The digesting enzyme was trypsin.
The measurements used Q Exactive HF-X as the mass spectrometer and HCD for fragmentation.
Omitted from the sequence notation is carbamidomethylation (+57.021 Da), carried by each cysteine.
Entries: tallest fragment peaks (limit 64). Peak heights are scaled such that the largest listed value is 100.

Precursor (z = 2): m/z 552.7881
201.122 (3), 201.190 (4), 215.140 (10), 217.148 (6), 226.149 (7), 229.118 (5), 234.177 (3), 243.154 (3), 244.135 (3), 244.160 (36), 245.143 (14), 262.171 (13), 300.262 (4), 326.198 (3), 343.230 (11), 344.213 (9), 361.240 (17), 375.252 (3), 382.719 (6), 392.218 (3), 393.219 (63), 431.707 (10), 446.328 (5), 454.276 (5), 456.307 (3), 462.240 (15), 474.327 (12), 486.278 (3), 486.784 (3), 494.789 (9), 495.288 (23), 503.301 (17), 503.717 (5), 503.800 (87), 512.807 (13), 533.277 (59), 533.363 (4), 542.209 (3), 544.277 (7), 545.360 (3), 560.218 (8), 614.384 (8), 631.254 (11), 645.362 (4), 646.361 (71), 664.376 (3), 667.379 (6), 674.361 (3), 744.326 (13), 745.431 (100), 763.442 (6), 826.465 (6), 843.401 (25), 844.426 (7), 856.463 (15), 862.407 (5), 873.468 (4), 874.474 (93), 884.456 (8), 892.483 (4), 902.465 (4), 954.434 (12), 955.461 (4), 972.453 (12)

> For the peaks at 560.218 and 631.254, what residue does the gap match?
The peaks are 71.036 apart, matching alanine (A) with residue mass 71.037.

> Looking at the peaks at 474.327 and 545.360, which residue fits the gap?
The gap comes to 71.033. The residue that fits is alanine (A), residue mass 71.037.

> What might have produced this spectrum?
K[Label:2H(4)]EVLAS[Phospho]PDR[Label:13C(6)]
P(correct): 99%

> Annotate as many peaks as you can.
393.22 (y3 +PDR[Label:13C(6)]) | 560.22 (y4 +S[Phospho]) | 631.25 (y5 +A) | 843.40 (y7 +VL) | 972.45 (y8 +E) | 262.17 (b2 +K[Label:2H(4)]E) | 361.24 (b3 +V) | 474.33 (b4 +L) | 545.36 (b5 +A) | 462.24 (y4-H3PO4) | 542.21 (y4-H2O) | 533.28 (y5-H3PO4) | 646.36 (y6-H3PO4) | 745.43 (y7-H3PO4) | 874.47 (y8-H3PO4) | 954.43 (y8-H2O) | 244.16 (b2-H2O) | 245.14 (b2-NH3) | 343.23 (b3-H2O) | 344.21 (b3-NH3) | 456.31 (b4-H2O) | 614.38 (b6-H3PO4) | 826.47 (b8-H3PO4) | 234.18 (a2) | 446.33 (a4) | 503.80 (prec-H3PO4(2+)) | 544.28 (prec-NH3(2+)) | 201.12 (EV-CO internal) | 229.12 (EV internal)

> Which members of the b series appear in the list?
b2, b3, b4 and b5.